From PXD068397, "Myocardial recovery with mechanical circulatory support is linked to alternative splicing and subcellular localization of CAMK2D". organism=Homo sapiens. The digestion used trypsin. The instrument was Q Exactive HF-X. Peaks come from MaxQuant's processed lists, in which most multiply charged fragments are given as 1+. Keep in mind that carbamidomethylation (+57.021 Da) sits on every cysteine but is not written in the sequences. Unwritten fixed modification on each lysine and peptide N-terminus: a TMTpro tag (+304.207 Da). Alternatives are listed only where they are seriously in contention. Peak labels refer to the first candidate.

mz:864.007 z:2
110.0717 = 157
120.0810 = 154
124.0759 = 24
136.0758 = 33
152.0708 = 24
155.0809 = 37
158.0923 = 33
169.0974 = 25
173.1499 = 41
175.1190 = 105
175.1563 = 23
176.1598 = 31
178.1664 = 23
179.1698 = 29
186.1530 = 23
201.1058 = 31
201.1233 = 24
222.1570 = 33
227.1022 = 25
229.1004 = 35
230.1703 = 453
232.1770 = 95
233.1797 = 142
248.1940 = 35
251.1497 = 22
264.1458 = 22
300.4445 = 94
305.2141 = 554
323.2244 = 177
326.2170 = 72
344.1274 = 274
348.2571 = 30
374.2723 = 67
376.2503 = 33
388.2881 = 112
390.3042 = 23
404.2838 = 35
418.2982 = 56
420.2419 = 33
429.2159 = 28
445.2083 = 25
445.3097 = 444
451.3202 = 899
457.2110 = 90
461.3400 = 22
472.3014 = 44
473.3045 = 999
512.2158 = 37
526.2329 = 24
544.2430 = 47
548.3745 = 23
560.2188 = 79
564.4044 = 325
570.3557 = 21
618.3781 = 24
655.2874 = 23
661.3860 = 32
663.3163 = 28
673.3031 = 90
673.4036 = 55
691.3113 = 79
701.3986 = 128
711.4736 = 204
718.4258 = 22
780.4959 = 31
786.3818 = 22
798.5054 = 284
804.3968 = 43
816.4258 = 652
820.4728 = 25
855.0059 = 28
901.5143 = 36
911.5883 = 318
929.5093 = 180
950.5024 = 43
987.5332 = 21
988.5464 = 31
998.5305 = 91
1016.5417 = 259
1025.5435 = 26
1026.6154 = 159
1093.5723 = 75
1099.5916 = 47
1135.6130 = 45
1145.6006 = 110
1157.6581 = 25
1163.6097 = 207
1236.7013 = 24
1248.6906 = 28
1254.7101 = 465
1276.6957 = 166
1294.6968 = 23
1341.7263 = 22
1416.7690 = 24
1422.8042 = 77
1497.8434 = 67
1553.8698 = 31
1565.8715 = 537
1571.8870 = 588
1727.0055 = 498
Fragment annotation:
- 451.32: y1
- 564.40: y2
- 711.47: y3
- 798.51: y4
- 911.59: y5
- 1026.62: y6
- 1157.66: y7
- 1254.71: y8
- 473.30: b2
- 570.36: b3
- 701.40: b4
- 816.43: b5
- 929.51: b6
- 1016.54: b7
- 1163.61: b8
- 1276.70: b9
- 780.50: y4-H2O
- 1236.70: y8-H2O
- 998.53: b7-H2O
- 1145.60: b8-H2O
- 374.27: a1
- 445.31: a2
- 673.40: a4
- 901.51: a6
- 988.55: a7
- 1135.61: a8
- 855.01: p-H2O++
- 1727.01: p
- 169.10: int. AP
- 201.11: int. PM-CO
- 201.12: int. LS
- 229.10: int. PM
- 344.13: int. PMD
- 457.21: int. PMDL
- 544.24: int. PMDLS
- 691.31: int. PMDLSF
- 120.08: F immonium
- 305.21: tag ion
Ranking:
  PAPMDLSFIK [99%]
Mods: only the fixed ones | Backbone bonds with an ion: 8 of 9 | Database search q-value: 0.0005 | Protein: Ryanodine receptor 2 (RYR2, Q92736) | Taxon: Homo sapiens | Observed mass: 1725.999 Da | Order taken from the database: P1-A2